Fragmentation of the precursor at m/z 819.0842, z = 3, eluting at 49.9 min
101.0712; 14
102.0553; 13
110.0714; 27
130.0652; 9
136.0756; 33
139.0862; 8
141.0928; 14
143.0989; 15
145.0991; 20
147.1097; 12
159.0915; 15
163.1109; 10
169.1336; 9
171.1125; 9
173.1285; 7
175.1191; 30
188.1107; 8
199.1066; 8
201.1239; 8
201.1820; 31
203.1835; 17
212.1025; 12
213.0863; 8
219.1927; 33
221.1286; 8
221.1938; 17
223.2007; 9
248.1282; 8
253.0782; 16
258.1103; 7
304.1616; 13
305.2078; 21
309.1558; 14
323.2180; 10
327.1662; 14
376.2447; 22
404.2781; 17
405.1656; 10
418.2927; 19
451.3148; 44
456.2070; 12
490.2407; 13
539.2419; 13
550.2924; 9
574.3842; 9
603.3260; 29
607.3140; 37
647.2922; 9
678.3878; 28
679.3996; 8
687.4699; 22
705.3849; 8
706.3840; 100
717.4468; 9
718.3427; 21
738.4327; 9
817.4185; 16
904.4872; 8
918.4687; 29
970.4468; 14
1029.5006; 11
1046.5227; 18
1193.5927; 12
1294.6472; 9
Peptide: [+304.2054]-AC[+71.0371]GVPTQETFQTVDLWER, strong
Modified residues: an iTRAQ 8-plex tag on the N-terminus and propionamide on C2; Molecular formula: C101[13C]7H167N28[15N]O34S; Intensity explained: 45%; Bonds covered: 15 of 17; Source protein: Transgelin (C7M84_013682, A0A423U9T8); Protein positions: 97-114; Stretches of unproven order: P5-T6, Q7-E8
Assigned peaks:
101.0712; 14 (immonium Q)
102.0553; 13 (immonium E)
110.0714; 27 (unknown)
130.0652; 9 (unknown)
136.0756; 33 (unknown)
139.0862; 8 (unknown)
141.0928; 14 (unknown)
143.0989; 15 (unknown)
145.0991; 20 (unknown)
147.1097; 12 (unknown)
159.0915; 15 (immonium W)
163.1109; 10 (unknown)
169.1336; 9 (unknown)
171.1125; 9 (unknown)
173.1285; 7 (unknown)
175.1191; 30 (y1)
188.1107; 8 (unknown)
199.1066; 8 (unknown)
201.1239; 8 (unknown)
201.1820; 31 (unknown)
203.1835; 17 (unknown)
212.1025; 12 (unknown)
213.0863; 8 (unknown)
219.1927; 33 (unknown)
221.1286; 8 (unknown)
221.1938; 17 (unknown)
223.2007; 9 (unknown)
248.1282; 8 (unknown)
253.0782; 16 (unknown)
258.1103; 7 (unknown)
304.1616; 13 (y2)
305.2078; 21 (unknown)
309.1558; 14 (internal-PTQ-H2O)
323.2180; 10 (unknown)
327.1662; 14 (internal-PTQ)
376.2447; 22 (b1)
404.2781; 17 (unknown)
405.1656; 10 (unknown)
418.2927; 19 (unknown)
451.3148; 44 (unknown)
456.2070; 12 (internal-PTQE)
490.2407; 13 (y3)
539.2419; 13 (unknown)
550.2924; 9 (b2)
574.3842; 9 (unknown)
603.3260; 29 (y4)
607.3140; 37 (b3)
647.2922; 9 (unknown)
678.3878; 28 (a4)
679.3996; 8 (unknown)
687.4699; 22 (unknown)
705.3849; 8 (unknown)
706.3840; 100 (b4)
717.4468; 9 (unknown)
718.3427; 21 (y5)
738.4327; 9 (unknown)
817.4185; 16 (y6)
904.4872; 8 (b6)
918.4687; 29 (y7)
970.4468; 14 (unknown)
1029.5006; 11 (y8-NH3)
1046.5227; 18 (y8)
1193.5927; 12 (y9)
1294.6472; 9 (y10)

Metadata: Sampled organism(s): Penaeus vannamei. Sample details: material: hepatopancreas; treatment: white spot syndrome virus infection; time: 12 h post infection. For digestion, trypsin was used. The measurements were made on Q Exactive HF.